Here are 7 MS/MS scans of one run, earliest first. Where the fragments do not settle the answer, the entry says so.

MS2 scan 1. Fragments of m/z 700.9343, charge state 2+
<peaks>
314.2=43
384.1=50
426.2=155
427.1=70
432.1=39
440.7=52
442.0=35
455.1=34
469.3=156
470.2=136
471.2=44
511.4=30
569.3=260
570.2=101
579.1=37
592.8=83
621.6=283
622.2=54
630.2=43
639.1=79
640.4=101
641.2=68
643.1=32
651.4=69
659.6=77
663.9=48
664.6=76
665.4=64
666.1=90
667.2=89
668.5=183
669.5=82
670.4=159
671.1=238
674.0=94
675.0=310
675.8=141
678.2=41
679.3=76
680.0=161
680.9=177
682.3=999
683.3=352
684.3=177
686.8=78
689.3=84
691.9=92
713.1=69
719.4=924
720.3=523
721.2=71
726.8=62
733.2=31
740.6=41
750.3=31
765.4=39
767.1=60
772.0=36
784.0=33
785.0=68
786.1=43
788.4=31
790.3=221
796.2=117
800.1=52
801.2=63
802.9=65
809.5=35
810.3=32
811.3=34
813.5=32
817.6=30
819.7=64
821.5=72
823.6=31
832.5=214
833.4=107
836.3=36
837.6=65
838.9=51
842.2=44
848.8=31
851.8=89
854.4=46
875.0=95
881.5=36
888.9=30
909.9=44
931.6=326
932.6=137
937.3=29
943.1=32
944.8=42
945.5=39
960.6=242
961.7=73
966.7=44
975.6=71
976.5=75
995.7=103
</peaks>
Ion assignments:
* 426.2 = y4
* 622.2 = y6 +PV
* 719.4 = y7 +P
* 832.5 = y8 +L
* 931.6 = y9 +V
* 569.3 = b5
* 682.3 = b6 +L
* 975.6 = b9 +PPV
* 691.9 = prec-H2O^2
* 570.2 = b5 isotope
* 683.3 = b6 isotope
* 720.3 = y7 isotope
* 833.4 = y8 isotope
* 932.6 = y9 isotope
Proposed sequence: (+57.02)-VSLLVLPPVPGPR
Assignment confidence: 0.60
Runners-up: anything else (0.40)

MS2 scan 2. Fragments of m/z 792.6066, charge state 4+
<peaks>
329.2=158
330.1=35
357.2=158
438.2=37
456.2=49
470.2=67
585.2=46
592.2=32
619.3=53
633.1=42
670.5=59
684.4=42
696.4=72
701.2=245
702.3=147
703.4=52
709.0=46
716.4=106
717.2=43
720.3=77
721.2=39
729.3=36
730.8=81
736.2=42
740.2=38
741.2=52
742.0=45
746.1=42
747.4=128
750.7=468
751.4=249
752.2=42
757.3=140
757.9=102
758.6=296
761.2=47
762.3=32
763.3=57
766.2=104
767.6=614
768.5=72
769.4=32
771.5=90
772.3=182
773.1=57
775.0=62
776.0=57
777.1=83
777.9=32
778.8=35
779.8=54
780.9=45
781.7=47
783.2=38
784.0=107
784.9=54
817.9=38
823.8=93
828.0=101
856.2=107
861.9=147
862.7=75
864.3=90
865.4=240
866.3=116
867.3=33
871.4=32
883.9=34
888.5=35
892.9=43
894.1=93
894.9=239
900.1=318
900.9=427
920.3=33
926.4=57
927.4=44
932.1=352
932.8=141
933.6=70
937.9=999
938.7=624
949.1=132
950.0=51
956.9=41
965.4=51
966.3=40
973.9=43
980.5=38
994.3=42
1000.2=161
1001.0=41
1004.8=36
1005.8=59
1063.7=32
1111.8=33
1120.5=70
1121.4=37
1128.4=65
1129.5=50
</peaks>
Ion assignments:
* 592.2 = y4
* 729.3 = y5 +H
* 828.0 = y14^2
* 949.1 = y16^2 +NQ
* 823.8 = y21^3
* 861.9 = y22^3 +N
* 900.1 = y23^3 +D
* 937.9 = y24^3 +L
* 357.2 = b2 +(+57.02)-LW
* 900.9 = b15^2
* 777.1 = b13-H2O^2
* 329.2 = a2
Proposed sequence: (+57.02)-LWLDNTENDLNQGDDHGFSPLHWAC(+57.02)R
Assignment confidence: 0.60
Runners-up: LWLD(+57.02)NTENDLNQGDDHGFSPLHWAC(+57.02)R (0.05); anything else (0.35)

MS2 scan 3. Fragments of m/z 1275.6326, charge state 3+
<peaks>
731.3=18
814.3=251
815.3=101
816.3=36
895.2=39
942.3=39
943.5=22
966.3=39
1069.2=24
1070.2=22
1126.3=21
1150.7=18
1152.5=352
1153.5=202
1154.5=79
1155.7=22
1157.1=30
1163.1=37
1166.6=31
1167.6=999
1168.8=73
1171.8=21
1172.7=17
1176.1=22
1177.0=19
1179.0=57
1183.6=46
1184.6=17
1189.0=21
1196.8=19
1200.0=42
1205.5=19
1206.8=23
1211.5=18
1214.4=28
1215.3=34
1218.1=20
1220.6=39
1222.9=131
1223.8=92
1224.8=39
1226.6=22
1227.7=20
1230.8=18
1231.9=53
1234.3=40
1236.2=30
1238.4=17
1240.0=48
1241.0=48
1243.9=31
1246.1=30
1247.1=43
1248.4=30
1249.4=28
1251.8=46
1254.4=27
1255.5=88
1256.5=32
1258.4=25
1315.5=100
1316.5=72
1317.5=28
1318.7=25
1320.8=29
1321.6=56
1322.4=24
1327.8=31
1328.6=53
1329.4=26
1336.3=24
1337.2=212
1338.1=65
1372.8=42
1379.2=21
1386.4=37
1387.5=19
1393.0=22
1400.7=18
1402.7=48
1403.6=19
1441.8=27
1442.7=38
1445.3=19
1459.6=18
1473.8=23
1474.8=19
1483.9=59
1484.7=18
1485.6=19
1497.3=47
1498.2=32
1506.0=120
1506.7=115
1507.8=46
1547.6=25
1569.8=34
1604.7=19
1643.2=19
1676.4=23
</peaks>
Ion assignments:
* 814.3 = y7
* 942.3 = y8 +Q
* 1152.5 = y10 +PL
* 1315.5 = y11 +Y
* 1321.6 = y22^2
* 1183.6 = b10
* 1255.5 = b21^2
* 1337.2 = b22^2 +Y
* 1506.0 = b25^2 +PLQ
* 1167.6 = b19-H2O^2
* 815.3 = y7 isotope
* 943.5 = y8 isotope
* 1153.5 = y10 isotope
* 1184.6 = b10 isotope
* 1316.5 = y11 isotope
Proposed sequence: QVYQIVKPLNPN(+0.98)FC(+57.02)FLQC(+57.02)TSAYPLQPEDANLR
Assignment confidence: 0.40
Runners-up: QVYQIVKPLNPNFC(+57.02)FLQ(+0.98)C(+57.02)TSAYPLQPEDANLR (0.15); QVYQIVKPLN(+0.98)PNFC(+57.02)FLQC(+57.02)TSAYPLQPEDANLR (0.10); QVYQIVKPLNPNFC(+57.02)FLQC(+57.02)TSAYPLQPEDAN(+0.98)LR (0.05); anything else (0.30)

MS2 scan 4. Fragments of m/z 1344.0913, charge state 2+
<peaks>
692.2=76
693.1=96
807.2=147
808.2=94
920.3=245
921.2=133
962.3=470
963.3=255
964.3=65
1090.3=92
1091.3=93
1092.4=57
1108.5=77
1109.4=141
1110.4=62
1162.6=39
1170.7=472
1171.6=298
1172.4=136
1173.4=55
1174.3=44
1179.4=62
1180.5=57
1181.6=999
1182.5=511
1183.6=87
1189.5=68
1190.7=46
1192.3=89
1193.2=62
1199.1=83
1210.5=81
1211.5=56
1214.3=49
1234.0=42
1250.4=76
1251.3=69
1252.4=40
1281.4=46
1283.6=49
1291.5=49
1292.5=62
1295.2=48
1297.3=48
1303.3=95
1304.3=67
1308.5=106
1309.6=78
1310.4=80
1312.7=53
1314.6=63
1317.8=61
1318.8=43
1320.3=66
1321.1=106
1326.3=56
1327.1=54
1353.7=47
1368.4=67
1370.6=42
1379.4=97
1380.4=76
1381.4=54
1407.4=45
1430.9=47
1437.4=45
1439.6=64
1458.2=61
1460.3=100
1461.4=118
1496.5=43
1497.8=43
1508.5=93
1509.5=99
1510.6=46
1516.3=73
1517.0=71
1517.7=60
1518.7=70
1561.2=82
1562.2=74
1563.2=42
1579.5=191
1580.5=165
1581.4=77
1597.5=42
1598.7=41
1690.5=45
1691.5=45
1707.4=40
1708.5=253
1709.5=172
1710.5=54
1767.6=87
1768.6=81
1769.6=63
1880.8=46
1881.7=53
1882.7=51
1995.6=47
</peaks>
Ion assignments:
* 692.2 = y6
* 807.2 = y7 +N(+0.98)
* 920.3 = y8 +L
* 1090.3 = y10 +GI
* 1250.4 = y11 +C(+57.02)
* 1379.4 = y12 +E
* 1508.5 = y13 +E
* 1579.5 = y14 +A
* 1108.5 = b9
* 1179.4 = b10 +A
* 1308.5 = b11 +E
* 1597.5 = b13 +EC(+57.02)
* 1767.6 = b15 +GI
* 1880.8 = b16 +L
* 1690.5 = y15-NH3
* 962.3 = b8-H2O
* 1091.3 = b9-NH3
* 1291.5 = b11-NH3
* 808.2 = y7 isotope
* 921.2 = y8 isotope
* 1092.4 = b9-NH3 isotope
* 1180.5 = b10 isotope
* 1251.3 = y11 isotope
* 1309.6 = b11 isotope
* 1380.4 = y12 isotope
* 1509.5 = y13 isotope
* 1580.5 = y14 isotope
* 1598.7 = b13 isotope
* 1691.5 = y15-NH3 isotope
* 1768.6 = b15 isotope
* 1881.7 = b16 isotope
Proposed sequence: FLNSFEELQAEEC(+57.02)GILN(+0.98)GC(+57.02)ENGR
Assignment confidence: 0.70
Runners-up: FLNSFEELQAEEC(+57.02)GILNGC(+57.02)EN(+0.98)GR (0.20)

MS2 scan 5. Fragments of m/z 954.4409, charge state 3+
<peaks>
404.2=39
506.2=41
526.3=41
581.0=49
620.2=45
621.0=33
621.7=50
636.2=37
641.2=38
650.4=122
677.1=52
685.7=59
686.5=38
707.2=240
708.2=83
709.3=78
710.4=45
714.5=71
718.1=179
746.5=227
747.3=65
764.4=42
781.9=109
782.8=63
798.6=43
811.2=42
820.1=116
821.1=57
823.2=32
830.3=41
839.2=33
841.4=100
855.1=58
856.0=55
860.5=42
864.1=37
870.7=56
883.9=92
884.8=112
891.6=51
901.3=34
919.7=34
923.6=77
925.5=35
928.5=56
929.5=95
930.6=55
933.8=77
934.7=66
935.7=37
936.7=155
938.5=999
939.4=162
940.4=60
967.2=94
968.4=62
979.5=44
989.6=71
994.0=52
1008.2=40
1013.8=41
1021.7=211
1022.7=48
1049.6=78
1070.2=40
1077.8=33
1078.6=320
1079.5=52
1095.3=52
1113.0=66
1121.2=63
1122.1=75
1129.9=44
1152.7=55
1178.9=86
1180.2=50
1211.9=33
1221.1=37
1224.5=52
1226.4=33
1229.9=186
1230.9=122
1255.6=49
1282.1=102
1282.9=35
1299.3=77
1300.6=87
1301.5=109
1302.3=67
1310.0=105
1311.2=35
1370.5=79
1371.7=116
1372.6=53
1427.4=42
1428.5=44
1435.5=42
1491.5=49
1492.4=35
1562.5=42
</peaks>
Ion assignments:
* 620.2 = y5
* 707.2 = y6 +S
* 820.1 = y7 +I
* 967.2 = y8 +F
* 1095.3 = y9 +Q
* 1224.5 = y10 +E
* 718.1 = y12^2 +PL
* 1491.5 = y13 +G
* 746.5 = y13^2
* 1562.5 = y14 +A
* 781.9 = y14^2
* 1299.3 = b11
* 650.4 = b11^2
* 1370.5 = b12 +A
* 685.7 = b12^2
* 1427.4 = b13 +G
* 883.9 = b16^2 +PLE
* 1021.7 = b18^2 +QF
* 1178.9 = b21^2 +ISD
* 1229.9 = b22^2 +T
* 1310.0 = b23^2 +C(+57.02)
* 1300.6 = b23-H2O^2
* 708.2 = y6 isotope
* 821.1 = y7 isotope
* 968.4 = y8 isotope
* 1428.5 = b13 isotope
* 1492.4 = y13 isotope
Proposed sequence: AIHMALD(+57.02)C(+57.02)C(+57.02)GIAGPLEQFISDTC(+57.02)PK
Assignment confidence: 0.20
Runners-up: AIH(+57.02)MALDC(+57.02)C(+57.02)GIAGPLEQFISDTC(+57.02)PK (0.15); (+57.02)-AIHMALDC(+57.02)C(+57.02)GIAGPLEQFISDTC(+57.02)PK (0.15); AIHM(+57.02)ALDC(+57.02)C(+57.02)GIAGPLEQFISDTC(+57.02)PK (0.10); anything else (0.40)

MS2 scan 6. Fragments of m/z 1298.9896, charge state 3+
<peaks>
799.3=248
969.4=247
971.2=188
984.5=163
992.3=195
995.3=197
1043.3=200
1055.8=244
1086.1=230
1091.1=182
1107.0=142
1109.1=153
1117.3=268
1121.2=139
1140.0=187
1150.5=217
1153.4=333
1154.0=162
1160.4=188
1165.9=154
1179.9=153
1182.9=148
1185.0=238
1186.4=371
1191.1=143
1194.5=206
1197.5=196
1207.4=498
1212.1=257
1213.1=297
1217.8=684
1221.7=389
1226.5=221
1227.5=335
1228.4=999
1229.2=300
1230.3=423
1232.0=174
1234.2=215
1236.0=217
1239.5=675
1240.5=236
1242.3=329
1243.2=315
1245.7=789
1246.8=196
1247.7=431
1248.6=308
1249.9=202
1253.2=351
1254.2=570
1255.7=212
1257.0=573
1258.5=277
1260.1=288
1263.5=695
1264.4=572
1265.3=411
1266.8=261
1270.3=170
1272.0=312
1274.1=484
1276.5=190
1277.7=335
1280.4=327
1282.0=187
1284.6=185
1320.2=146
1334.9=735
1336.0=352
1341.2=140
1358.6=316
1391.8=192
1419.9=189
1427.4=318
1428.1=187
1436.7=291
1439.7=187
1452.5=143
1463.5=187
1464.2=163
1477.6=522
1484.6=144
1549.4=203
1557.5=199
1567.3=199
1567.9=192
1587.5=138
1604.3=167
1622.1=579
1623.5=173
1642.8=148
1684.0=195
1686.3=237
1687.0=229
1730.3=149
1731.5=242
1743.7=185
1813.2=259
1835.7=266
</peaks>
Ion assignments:
* 969.4 = y9
* 1153.4 = y11 +LA
* 1439.7 = y14 +QAS
* 1150.5 = y21^2
* 1207.4 = y22^2 +N
* 1263.5 = y23^2 +L
* 1334.9 = y25^2 +AA
* 1477.6 = y28^2 +TAI
* 1622.1 = y30^2 +C(+57.02)E
* 1686.3 = y31^2 +E
* 1835.7 = y34^2 +GQL
* 1043.3 = b9
* 1227.5 = b11 +AI
* 1684.0 = b16
Proposed sequence: (+57.02)-APGQLEC(+57.02)ETAIAALNSC(+57.02)LRDLDQASLAAVSQQLAPR
Assignment confidence: 0.40
Runners-up: anything else (0.60)

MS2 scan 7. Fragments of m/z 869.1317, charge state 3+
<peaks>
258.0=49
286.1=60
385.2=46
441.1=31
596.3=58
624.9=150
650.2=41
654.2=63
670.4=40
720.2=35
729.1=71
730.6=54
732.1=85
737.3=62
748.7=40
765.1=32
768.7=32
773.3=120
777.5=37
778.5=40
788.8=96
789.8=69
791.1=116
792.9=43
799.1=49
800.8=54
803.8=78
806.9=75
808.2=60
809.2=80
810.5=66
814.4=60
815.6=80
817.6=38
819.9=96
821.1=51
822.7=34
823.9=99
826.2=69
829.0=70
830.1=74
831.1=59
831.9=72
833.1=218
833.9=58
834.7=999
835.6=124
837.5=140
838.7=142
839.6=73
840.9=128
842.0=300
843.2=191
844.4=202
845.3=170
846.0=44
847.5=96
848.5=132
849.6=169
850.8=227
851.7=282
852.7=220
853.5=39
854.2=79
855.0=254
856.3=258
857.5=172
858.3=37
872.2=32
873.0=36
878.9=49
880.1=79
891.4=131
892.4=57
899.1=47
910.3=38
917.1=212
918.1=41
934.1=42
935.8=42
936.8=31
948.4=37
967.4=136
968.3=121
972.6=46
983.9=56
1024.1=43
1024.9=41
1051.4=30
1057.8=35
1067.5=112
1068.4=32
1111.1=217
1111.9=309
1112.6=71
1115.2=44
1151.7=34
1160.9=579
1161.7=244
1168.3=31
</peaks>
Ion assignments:
* 624.9 = y13^2
* 732.1 = y15^2 +TI
* 788.8 = y16^2 +L
* 967.4 = y20^2
* 1024.1 = y21^2 +L
* 1067.5 = y22^2 +S
* 1111.1 = y23^2 +S
* 1160.9 = y24^2 +V
* 286.1 = b2 +(+57.02)-DL
* 385.2 = b3 +V
* 834.7 = b16-H2O^2
* 773.3 = y9 or b7
* 917.1 = y19^2 or b17^2
Proposed sequence: (+57.02)-DLVSSLTSGLLTIGDRFGGALDAAAK
Assignment confidence: 0.55
Runners-up: D(+57.02)LVSSLTSGLLTIGDRFGGALDAAAK (0.15); anything else (0.30)

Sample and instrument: For digestion, trypsin was used. Dissociation method: CID. Expect fragment mass errors of up to 0.5 m/z.